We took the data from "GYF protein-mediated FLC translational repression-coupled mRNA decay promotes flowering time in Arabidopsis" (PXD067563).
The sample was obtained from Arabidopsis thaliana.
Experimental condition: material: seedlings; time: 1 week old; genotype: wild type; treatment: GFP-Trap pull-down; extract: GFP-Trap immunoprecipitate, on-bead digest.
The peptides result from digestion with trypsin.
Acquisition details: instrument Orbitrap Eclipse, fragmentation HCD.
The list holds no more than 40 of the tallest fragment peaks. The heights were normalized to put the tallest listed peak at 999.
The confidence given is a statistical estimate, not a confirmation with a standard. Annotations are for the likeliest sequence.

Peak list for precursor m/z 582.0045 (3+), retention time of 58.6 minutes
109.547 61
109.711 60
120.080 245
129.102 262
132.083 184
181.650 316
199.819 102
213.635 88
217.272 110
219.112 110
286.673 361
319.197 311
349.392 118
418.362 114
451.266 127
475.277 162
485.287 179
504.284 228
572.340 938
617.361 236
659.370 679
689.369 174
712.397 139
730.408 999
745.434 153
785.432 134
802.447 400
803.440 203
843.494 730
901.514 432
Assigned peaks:
319.20	y3 +TAK
572.34	y6 +PGV
286.67	y6(2+)
659.37	y7 +S
730.41	y8 +A
843.49	y9 +I
504.28	b4
617.36	b5 +L
745.43	b6 +Q
802.45	b7 +G
901.51	b8 +V
451.27	b8(2+)
129.10	y1-H2O
712.40	y8-H2O
785.43	b7-NH3
120.08	F immonium
Match: DKFLLQGVIASPGVTAK [0.99]
Modifications: none
Calculated mass: 1742.9931 Da
Error: -0.8 ppm
Explained intensity: 76%
Backbone bonds with an ion: 9 of 16
Measured neutral mass: 1742.992 Da